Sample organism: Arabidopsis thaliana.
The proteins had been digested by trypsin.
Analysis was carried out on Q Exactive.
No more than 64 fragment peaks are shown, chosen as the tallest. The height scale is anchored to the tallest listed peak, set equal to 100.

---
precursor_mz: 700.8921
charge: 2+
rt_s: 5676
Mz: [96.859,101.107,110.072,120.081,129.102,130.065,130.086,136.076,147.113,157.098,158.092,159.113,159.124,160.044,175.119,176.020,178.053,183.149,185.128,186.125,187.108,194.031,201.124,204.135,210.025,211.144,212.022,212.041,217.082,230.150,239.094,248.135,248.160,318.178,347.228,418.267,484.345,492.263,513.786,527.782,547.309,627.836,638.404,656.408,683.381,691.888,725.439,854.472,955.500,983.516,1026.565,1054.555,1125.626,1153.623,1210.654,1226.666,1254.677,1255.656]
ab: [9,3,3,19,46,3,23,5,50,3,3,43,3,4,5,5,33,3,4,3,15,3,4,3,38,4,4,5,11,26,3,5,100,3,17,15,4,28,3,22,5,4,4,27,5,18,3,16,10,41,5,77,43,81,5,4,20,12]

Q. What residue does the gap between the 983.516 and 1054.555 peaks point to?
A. Subtraction gives 71.039, which matches the residue mass of alanine (A) (71.037).

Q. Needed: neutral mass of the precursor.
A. From (m/z − 1.00728) × 2 we get 1399.770 Da.

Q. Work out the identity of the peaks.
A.
y1: 147.11
y2: 248.16
y3: 347.23
y4: 418.27
y5: 547.31
b2: 157.10
b7: 725.44
b8: 854.47
b9: 983.52
b9^2+: 492.26
b10: 1054.56
b10^2+: 527.78
b11: 1153.62
b12: 1254.68
b12^2+: 627.84
y1-NH3: 130.09
y2-H2O: 230.15
y11-H2O: 1226.67
a2: 129.10
a3: 186.13
a10: 1026.57
a11: 1125.63
precursor-H2O^2+: 691.89
int. VT: 201.12
imm(K): 101.11

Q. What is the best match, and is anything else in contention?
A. VGGLRELEEAVTK
Confidence: 0.99

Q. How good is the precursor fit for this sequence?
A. The calculated m/z equals 700.8908; accordingly, the error equals +1.8 ppm.

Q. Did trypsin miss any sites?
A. The missed-cleavage count is 1, with no cut after R5.

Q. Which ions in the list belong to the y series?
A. y1, y2, y3, y4 and y5.

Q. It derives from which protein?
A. Photosynthetic NDH subunit of subcomplex B 4, chloroplastic (PNSB4, Q8RXS1), residues 163 to 175 (shared; other genes: 1).